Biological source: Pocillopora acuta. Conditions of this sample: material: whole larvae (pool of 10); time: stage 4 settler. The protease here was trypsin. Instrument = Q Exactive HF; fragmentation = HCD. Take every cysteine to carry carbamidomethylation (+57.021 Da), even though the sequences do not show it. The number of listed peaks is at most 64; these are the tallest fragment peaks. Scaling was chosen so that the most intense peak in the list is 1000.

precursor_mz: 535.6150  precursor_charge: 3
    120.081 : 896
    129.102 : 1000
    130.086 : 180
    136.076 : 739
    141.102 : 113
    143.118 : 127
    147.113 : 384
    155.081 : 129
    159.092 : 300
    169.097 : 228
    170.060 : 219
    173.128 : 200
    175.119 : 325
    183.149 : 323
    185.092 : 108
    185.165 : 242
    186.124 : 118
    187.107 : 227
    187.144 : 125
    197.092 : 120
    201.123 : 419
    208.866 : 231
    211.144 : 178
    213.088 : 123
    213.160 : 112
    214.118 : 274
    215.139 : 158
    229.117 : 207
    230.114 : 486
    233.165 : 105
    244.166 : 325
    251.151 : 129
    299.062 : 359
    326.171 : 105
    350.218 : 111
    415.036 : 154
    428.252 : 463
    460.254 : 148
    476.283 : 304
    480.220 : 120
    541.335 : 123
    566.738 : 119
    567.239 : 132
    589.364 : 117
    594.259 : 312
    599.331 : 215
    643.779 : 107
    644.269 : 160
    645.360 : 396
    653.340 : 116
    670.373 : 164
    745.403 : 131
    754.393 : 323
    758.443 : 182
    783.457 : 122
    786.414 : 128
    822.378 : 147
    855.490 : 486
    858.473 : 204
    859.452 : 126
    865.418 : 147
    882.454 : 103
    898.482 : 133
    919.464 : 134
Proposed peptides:
1. HADGVNIDIESPIPK, probability 90%
PTMs: none
Explained intensity: 21%
Precursor neutral mass: 1603.823 Da
Residues whose order the peaks leave open: H1-V5, S11-I13
Peaks accounted for:
129.102 → y1-H2O
130.086 → y1-NH3
147.113 → y1
244.166 → y2
480.220 → b5
541.335 → y5
594.259 → b6
653.340 → y6-NH3
670.373 → y6
783.457 → y7
822.378 → b8
898.482 → y8